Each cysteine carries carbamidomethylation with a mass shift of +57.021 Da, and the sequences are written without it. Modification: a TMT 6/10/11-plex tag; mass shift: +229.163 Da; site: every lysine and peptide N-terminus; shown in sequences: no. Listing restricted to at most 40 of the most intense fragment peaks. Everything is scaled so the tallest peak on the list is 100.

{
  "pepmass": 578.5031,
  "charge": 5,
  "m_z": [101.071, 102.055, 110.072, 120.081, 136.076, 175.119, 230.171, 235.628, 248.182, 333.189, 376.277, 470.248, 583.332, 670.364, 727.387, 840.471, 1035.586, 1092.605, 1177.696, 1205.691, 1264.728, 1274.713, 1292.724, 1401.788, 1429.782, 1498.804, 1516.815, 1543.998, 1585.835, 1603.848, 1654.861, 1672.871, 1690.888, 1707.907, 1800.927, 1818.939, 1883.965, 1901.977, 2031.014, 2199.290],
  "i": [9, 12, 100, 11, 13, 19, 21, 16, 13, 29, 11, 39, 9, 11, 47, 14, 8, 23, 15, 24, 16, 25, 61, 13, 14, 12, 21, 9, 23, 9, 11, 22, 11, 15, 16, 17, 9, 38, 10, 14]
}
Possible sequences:
  LRPYFEGLSHSSSQTEIGSIHSAR | 99%
Mods: only the fixed ones; Molecular formula: C123[13C]4H199N36[15N]O40; Calculated monoisotopic mass: 2887.4780 Da; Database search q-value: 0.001; From protein: Phosphofurin acidic cluster sorting protein 2 (PACS2, Q86VP3); Observed mass: 2887.479 Da
Ion assignments:
Q immonium: 101.071
E immonium: 102.055
H immonium: 110.072
F immonium: 120.081
Y immonium: 136.076
y1: 175.119
tag ion: 230.171
y4^2+: 235.628
y3: 333.189
y4: 470.248
y5: 583.332
y6: 670.364
y7: 727.387
y8: 840.471
b6: 1035.586
b7: 1092.605
a8: 1177.696
b8: 1205.691
a9: 1264.728
b9-H2O: 1274.713
b9: 1292.724
a10: 1401.788
b10: 1429.782
b11-H2O: 1498.804
b11: 1516.815
b12-H2O: 1585.835
b12: 1603.848
b13-H2O: 1672.871
b13: 1690.888
b14-H2O: 1800.927
b14: 1818.939
b15-H2O: 1901.977
b16-H2O: 2031.014

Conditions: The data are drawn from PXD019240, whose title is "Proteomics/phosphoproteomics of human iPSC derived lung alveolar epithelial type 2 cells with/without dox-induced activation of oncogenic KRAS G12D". organism=Homo sapiens. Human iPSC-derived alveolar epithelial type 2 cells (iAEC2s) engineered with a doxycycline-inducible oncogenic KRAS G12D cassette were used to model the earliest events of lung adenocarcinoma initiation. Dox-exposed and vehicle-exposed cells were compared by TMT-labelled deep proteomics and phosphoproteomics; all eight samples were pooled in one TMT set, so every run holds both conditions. Experimental condition: strain: iPSC line with NKX2-1 GFP and SFTPC tdTomato reporters; material: iPSC-derived alveolar epithelial type 2 cells; genotype: doxycycline-inducible KRAS G12D in AAVS1; extract: whole proteome; tmt mix: doxycycline vs vehicle. The enzyme used for digestion was trypsin. Note that the instrument was Q Exactive HF-X. Fragment peaks have been charge-reduced to 1+ wherever their charge could be determined.